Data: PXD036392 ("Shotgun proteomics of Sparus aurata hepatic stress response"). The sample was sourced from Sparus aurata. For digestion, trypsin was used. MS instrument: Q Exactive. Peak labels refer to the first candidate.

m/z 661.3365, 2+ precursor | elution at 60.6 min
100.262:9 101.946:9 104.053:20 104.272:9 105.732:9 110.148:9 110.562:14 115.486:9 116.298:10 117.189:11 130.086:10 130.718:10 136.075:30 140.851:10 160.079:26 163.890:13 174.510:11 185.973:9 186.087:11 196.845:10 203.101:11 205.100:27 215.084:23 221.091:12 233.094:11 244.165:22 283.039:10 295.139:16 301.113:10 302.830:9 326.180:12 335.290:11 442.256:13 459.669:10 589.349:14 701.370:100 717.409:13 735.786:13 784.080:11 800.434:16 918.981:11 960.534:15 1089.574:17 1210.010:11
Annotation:
y_5: 589.349
y_6: 717.409
y_9: 960.534
y_10: 1089.574
b_2: 233.094
y_1-17: 130.086
b_2-18: 215.084
a_2: 205.100
imm M: 104.053
Call: MTEGSVQLESLK
Certainty: strong
Mods: none | Formula: C55H96N14O21S | Calculated monoisotopic mass: 1320.6595 Da | Matched intensity: 23% | Bond coverage: 4 of 11 | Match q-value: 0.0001 | Source protein: Putative protein-lysine deacylase ABHD14B (ABHD14B, A0A671W9Q2) | Species: Sparus aurata | Neutral mass: 1320.658 Da